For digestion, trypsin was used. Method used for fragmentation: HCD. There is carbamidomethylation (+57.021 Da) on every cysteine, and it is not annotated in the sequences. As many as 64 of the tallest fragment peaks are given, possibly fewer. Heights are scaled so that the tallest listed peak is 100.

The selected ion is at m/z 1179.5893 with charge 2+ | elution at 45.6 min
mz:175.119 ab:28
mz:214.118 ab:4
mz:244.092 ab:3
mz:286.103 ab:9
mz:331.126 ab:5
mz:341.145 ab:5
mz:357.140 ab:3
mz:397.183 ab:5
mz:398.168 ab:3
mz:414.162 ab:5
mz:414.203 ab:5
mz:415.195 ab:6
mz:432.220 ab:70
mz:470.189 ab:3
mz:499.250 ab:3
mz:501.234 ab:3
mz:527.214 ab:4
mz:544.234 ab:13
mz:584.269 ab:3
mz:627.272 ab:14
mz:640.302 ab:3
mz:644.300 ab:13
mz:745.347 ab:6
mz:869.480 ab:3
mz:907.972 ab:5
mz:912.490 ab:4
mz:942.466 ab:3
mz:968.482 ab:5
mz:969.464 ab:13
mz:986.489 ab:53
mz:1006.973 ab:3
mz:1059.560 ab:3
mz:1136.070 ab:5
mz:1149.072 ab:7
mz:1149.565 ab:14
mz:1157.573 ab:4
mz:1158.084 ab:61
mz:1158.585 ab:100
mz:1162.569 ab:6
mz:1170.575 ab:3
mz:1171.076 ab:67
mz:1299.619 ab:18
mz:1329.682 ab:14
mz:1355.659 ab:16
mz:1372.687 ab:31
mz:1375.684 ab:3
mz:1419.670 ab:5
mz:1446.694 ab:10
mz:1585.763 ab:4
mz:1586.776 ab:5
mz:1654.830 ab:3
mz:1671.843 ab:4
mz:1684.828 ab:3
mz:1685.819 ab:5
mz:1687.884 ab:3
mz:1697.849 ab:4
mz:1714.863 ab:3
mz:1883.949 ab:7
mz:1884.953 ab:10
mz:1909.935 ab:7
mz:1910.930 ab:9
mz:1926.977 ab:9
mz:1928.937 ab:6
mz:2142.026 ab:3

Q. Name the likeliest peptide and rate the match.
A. [+43.0058]-AVSNEIVRFPTDQLTPDQER [99%]

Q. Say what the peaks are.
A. y1 175.119, b2 214.118, NE internal 244.092, SNE internal 331.126, PDQ internal 341.145, b4-H2O 397.183, b4-NH3 398.168, b4 415.195, y3 432.220, PDQE internal 470.189, b5-NH3 527.214, b5 544.234, y5-NH3 627.272, y5 644.300, y6 745.347, y15 2+ 907.972, b8 912.490, y8-H2O 968.482, y8-NH3 969.464, y8 986.489, b9 1059.560, parent-H2O 2+ 1170.575, parent-NH3 2+ 1171.076, y11 1299.619, b12-NH3 1355.659, b12 1372.687, y12 1446.694, y13-NH3 1585.763, y13-NH3 isotope 1586.776, y14-NH3 1684.828, y14-NH3 isotope 1685.819, b15-NH3 1697.849, b15 1714.863, b17-NH3 1909.935, b17-NH3 isotope 1910.930

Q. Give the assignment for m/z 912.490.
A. The peak at m/z 912.490 is b8: the first 8 residues (AVSNEIVR), charge 1+.

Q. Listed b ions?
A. b2, b4, b5, b8, b9, b12 and b15.